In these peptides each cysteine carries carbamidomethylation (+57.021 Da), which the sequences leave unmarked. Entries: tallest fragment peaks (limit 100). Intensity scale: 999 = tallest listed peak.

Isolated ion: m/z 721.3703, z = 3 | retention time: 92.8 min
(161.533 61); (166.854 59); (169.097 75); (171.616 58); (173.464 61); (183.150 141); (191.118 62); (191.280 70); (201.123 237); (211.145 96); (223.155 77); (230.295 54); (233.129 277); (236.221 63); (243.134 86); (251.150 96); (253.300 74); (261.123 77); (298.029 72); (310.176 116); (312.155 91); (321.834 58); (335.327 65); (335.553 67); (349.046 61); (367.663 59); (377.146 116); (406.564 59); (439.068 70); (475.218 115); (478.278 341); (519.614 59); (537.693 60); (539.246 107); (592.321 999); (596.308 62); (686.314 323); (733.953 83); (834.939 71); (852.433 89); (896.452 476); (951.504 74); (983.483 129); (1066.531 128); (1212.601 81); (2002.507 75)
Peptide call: HINLNPYVDLSPIFNDYK - firm
Mods: none | Mass error: +2.2 ppm | Bond coverage: 11 of 17 | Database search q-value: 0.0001 | Order taken from the database: H1-I2, N3-L4, P6-Y7, P12-I13, N15-D16, Y17-K18
Fragment matches: 310.176 is y2, 539.246 is y4, 686.314 is y5, 896.452 is y7, 983.483 is y8, 251.150 is b2, 478.278 is b4, 592.321 is b5, 852.433 is b7, 951.504 is b8, 1066.531 is b9, 261.123 is y4-H2O++, 223.155 is a2, 183.150 is internal-PI-CO, 201.123 is internal-LS, 211.145 is internal-PI, 377.146 is internal-FND, 475.218 is internal-PYVD

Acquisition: Protein cleavage by trypsin. Spectrometer: Q Exactive.